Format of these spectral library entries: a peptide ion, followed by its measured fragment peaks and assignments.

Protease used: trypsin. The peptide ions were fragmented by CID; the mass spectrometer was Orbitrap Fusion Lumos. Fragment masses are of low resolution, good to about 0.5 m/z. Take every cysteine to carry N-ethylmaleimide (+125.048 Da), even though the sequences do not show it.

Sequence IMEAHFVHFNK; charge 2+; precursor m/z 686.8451
[677.6,1000] = p-H2O 2+ | [613.6,825] = b10 2+ | [828.2,619] = b7 | [564.7,587] = y9 2+ | [545.1,585] = y4
[791.1,575] = y6 | [630.2,570] = y10 2+ | [672.2,562] | [965.3,561] = b8 | [668.9,542]
[999.5,516] | [644.1,474] = y5 | [555.7,464] | [1112.3,462] = b9 | [858.3,456]
[622.6,456] | [671.1,446] | [1128.5,401] = y9 | [729.1,393] = b6 | [928.3,382] = y7
[408.1,371] = y3 | [582.0,362] = b5 | [857.2,321] | [515.8,237] | [500.2,236] = y8 2+
[770.7,228] | [971.2,227] | [1226.4,226] = b10 | [626.0,221] | [666.0,213]
[702.1,166] | [527.2,164] = y4-H2O | [554.3,164] | [621.3,158] | [760.3,151]
[556.7,146] | [665.0,146] | [834.3,144] | [497.0,142] | [585.1,135]
[384.4,135] | [701.0,135] | [664.4,131] | [1046.3,129] | [483.1,128] = b8 2+
[498.1,124] | [678.4,124] | [464.7,121] = y7 2+ | [578.1,121] | [261.2,105]
[759.4,101] | [1227.6,98] = b10 isotope | [565.6,95] | [417.1,94] = a4 | [722.7,94]
[245.0,94] = b2 | [455.3,94] | [585.7,89] | [391.2,88] | [663.6,87]
[1027.4,86] | [614.8,85] | [537.8,84] | [615.9,83]
Posterior probability: 0.99